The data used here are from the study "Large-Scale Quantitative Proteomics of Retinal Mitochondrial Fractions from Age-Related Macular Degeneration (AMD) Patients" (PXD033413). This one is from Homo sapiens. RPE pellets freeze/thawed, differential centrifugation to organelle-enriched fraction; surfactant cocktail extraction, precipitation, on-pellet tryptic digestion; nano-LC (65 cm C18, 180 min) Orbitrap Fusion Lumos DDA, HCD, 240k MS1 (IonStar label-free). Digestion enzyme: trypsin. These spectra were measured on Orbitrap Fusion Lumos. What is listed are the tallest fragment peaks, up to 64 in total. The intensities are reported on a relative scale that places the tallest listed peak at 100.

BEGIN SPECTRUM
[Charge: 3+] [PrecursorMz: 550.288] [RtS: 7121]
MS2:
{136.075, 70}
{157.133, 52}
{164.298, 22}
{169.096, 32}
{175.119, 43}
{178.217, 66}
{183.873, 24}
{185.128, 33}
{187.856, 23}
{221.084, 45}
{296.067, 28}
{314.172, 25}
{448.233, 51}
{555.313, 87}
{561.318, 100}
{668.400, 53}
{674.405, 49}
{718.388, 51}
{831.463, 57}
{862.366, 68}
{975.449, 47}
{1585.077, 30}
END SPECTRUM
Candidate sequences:
1. LGFHYEDIIIC[Carbamidomethyl]LR: 0.90
Modified residues: carbamidomethylation on C11; Formula: C76H117N19O20S; Calculated mass: 1647.8443 Da; Intensity explained: 41%; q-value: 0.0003; Measured neutral mass: 1647.842 Da; Order taken from the database: L1-D7, C11-L12
Identified fragments: imm(Y) (136.075); y1 (175.119); y3 (448.233); y4 (561.318); y5 (674.405); b7 (862.366); b8 (975.449)